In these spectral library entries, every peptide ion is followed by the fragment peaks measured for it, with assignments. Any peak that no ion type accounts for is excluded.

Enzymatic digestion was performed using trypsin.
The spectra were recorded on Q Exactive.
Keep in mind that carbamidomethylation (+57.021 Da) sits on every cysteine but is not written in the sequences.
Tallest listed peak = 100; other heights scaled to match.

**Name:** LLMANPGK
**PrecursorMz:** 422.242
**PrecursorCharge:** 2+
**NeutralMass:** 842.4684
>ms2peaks
> 301.188 : 100% [y3]
> 199.181 : 50% [a2]
> 129.103 : 29% [y1-18]
> 617.309 : 27% [y6]
> 147.113 : 17% [y1]
> 204.135 : 16% [y2]
> 130.087 : 14% [y1-17]
> 486.269 : 11% [y5]
> 127.087 : 9% [PG-28 internal]
> 227.176 : 9% [b2]
> 104.054 : 8% [immonium M]
> 415.230 : 8% [y4]
> 398.204 : 7% [y4-17]
> 155.082 : 6% [PG internal]
> 283.178 : 6% [y3-18]
> 317.130 : 6% [MAN internal]
> 212.104 : 5% [NP internal]
> 186.124 : 3% [y2-18]
> 203.085 : 3% [MA internal]
> 175.091 : 3% [MA-28 internal]
END
Estimated probability: 99%

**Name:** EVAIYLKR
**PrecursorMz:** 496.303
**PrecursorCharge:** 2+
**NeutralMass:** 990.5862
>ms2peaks
> 763.484 : 100% [y6]
> 579.363 : 93% [y4]
> 201.124 : 88% [a2]
> 175.119 : 60% [y1]
> 136.076 : 38% [immonium Y]
> 692.451 : 27% [y5]
> 416.300 : 23% [y3]
> 157.134 : 19% [AI-28 internal]
> 229.119 : 16% [b2]
> 102.056 : 13% [a1]
> 303.215 : 10% [y2]
> 286.187 : 9% [y2-17]
> 158.093 : 9% [y1-17]
> 562.337 : 7% [y4-17]
> 185.129 : 6% [AI internal]
> 211.108 : 6% [b2-18]
> 290.185 : 6% [y4^2+]
> 282.145 : 6% [b3-18]
END
Estimated probability: 99%

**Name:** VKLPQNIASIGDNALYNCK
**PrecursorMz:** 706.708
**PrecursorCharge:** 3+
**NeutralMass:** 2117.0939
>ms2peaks
> 129.103 : 100% [y1-18]
> 584.251 : 52% [y4]
> 136.076 : 38% [immonium Y]
> 307.145 : 34% [y2]
> 421.187 : 33% [y3]
> 147.113 : 26% [y1]
> 340.162 : 23% [PQN internal]
> 1054.469 : 21% [y9]
> 697.334 : 19% [y5]
> 332.196 : 17% [b6-17^2+]
> 228.171 : 14% [b2]
> 130.086 : 14% [y1-17]
> 404.160 : 13% [y3-17]
> 358.134 : 9% [GDNA internal]
> 453.245 : 9% [LPQN internal]
> 882.421 : 8% [y7]
> 524.284 : 8% [PQNIA internal]
END
Estimated probability: 99%

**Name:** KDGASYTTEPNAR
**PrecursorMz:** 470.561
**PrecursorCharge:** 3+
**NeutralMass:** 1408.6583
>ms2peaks
> 457.252 : 100% [y4]
> 136.076 : 54% [immonium Y]
> 102.055 : 21% [immonium E]
> 175.119 : 15% [y1]
> 229.129 : 13% [y4^2+]
> 687.346 : 10% [y6]
> 343.172 : 10% [y3-17]
> 586.295 : 8% [y5]
> 440.227 : 8% [y4-17]
> 360.200 : 7% [y3]
> 212.103 : 7% [PN internal]
> 283.139 : 7% [b3-18]
> 459.221 : 6% [b5]
> 441.215 : 6% [b5-18]
> 246.155 : 4% [y2]
> 244.093 : 3% [DGA internal]
> 158.091 : 3% [y1-17]
END
Estimated probability: 99%